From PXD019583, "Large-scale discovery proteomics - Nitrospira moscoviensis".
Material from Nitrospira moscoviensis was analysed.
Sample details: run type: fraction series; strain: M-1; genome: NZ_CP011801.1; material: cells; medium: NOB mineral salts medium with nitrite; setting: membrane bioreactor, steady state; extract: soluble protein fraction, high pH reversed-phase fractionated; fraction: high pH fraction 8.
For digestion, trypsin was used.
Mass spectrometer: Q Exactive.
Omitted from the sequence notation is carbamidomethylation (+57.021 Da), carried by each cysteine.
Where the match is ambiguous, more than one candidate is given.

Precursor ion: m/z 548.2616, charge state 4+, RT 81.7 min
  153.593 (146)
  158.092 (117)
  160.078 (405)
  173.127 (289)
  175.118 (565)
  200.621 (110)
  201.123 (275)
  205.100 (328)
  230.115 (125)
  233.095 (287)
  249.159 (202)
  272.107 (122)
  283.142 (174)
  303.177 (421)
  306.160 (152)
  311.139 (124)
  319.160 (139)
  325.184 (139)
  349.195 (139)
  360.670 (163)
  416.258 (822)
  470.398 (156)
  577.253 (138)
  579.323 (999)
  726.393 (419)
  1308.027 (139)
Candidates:
  MTGSSLPEHETFFFYLQR [90%]
Elemental formula: C101H144N24O29S | Precursor mass error: -3.6 ppm | Bonds covered: 6 of 17 | Precursor neutral mass: 2189.017 Da | Order not fixed by the main ion series: M1-T2, G3-F13
Peaks accounted for: 158.092 [y1-17]; 173.127 [int(SL-28)]; 175.118 [y1]; 201.123 [int(SL)]; 205.100 [a2]; 233.095 [b2]; 272.107 [b3-18]; 283.142 [int(FY-28)]; 303.177 [y2]; 311.139 [int(FY)]; 416.258 [y3]; 579.323 [y4]; 726.393 [y5]